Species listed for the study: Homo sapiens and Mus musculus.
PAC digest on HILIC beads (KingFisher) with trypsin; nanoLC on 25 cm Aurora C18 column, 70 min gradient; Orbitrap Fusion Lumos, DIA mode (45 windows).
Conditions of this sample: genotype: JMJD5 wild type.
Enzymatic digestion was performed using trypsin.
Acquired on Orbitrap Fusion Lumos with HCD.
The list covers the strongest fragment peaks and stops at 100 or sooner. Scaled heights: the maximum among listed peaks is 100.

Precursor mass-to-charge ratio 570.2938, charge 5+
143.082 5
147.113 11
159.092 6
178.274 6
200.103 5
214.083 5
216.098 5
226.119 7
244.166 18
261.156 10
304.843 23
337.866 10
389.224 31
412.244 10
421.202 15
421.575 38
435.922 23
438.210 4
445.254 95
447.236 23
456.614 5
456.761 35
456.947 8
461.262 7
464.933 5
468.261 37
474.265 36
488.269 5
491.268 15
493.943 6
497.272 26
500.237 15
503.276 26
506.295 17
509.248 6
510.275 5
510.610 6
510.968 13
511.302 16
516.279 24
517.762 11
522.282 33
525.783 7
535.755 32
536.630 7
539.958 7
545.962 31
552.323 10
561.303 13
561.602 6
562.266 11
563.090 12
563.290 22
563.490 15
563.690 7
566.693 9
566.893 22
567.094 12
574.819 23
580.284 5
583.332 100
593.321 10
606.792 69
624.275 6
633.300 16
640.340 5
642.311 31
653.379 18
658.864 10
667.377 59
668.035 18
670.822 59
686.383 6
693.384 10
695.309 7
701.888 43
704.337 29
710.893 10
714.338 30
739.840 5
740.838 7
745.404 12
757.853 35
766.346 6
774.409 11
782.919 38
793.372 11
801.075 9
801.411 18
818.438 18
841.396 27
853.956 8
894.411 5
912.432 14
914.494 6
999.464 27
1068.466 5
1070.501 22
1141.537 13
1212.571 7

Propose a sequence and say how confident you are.
SRLRRQDVPGPASSGAAAASAHAADWNK - secure

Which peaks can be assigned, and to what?
147.113: y1 | 261.156: y2 | 447.236: y3 | 562.266: y4 | 633.300: y5 | 704.337: y6 | 841.396: y7 | 421.202: y7++ | 912.432: y8 | 999.464: y9 | 500.237: y9++ | 1070.501: y10 | 535.755: y10++ | 1141.537: y11 | 1212.571: y12 | 606.792: y12++ | 642.311: y13++ | 670.822: y14++ | 714.338: y15++ | 757.853: y16++ | 793.372: y17++ | 561.602: y18+++ | 456.761: b7++ | 304.843: b7+++ | 506.295: b8++ | 337.866: b8+++ | 583.332: b10++ | 389.224: b10+++ | 421.575: b11+++ | 667.377: b12++ | 445.254: b12+++ | 710.893: b13++ | 474.265: b13+++ | 503.276: b14+++ | 782.919: b15++ | 522.282: b15+++ | 818.438: b16++ | 545.962: b16+++ | 853.956: b17++ | 593.321: b18+++ | 801.075: b25+++ | 574.819: b10-NH3++ | 658.864: b12-NH3++ | 701.888: b13-H2O++ | 745.404: b14-H2O++ | 774.409: b15-NH3++ | 566.693: precursor-H2O^5 | 566.893: precursor-NH3^5 | 143.082: internal-AA | 200.103: internal-GAA | 216.098: internal-SGA | 226.119: internal-GPA | 159.092: immonium W | 567.094: precursor-NH3^5 isotope | 801.411: b25+++ isotope

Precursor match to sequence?
The calculated m/z comes out at 570.2930, for an error of +1.5 ppm.